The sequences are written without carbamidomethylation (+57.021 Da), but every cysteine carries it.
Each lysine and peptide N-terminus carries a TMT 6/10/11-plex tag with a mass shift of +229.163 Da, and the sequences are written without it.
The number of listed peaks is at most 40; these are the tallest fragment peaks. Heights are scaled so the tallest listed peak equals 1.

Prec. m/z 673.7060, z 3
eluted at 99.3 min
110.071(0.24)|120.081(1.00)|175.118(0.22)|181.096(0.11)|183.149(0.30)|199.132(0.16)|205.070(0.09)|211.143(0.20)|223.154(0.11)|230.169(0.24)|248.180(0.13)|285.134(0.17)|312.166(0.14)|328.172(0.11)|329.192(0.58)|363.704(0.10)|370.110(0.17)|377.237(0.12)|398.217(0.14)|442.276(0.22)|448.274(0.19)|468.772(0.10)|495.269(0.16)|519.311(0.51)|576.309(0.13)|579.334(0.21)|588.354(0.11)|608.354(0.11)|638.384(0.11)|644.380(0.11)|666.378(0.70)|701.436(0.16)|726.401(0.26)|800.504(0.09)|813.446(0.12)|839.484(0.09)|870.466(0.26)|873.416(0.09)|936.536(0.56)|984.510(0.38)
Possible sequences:
  FAAFFGNVPIFHIPGR (0.99)
Mods: only the fixed ones
Formula: C97[13C]4H144N23[15N]O20
Calculated monoisotopic mass: 2018.1093 Da
Precursor mass error: -6.5 ppm
Matched intensity: 83%
Bond coverage: 14 of 15
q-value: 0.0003
Precursor neutral mass: 2018.096 Da
Order not shown by the fragments: P14-G15
Peak labels: 120.081 (immonium F), 666.378 (b4), 329.192 (y3), 936.536 (y8), 519.311 (b3), 984.510 (b7), 183.149 (internal PI-CO), 870.466 (b6), 726.401 (y6), 230.169 (intact tag), 110.071 (immonium H), 175.118 (y1), 442.276 (y4), 579.334 (y5), 211.143 (internal PI), 448.274 (b2), 285.134 (internal FH), 495.269 (internal PIFH), 398.217 (internal IFH), 312.166 (y3-NH3), 377.237 (b1), 813.446 (b5), 608.354 (internal PIFHI), 638.384 (a4), 468.772 (y8^2), 363.704 (y6^2), 839.484 (y7)

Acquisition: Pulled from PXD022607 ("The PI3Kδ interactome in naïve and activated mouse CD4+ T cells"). The sample was sourced from Mus musculus. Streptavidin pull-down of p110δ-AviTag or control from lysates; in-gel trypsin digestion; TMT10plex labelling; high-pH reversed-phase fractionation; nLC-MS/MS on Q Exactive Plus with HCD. Recorded for this sample: material: CD4+ T cell blasts; extract: streptavidin affinity purification; mixed: p110δ-AviTag vs control pull-down, unstimulated vs TCR-stimulated. Proteins were digested with trypsin. Acquisition: HCD on Q Exactive Plus.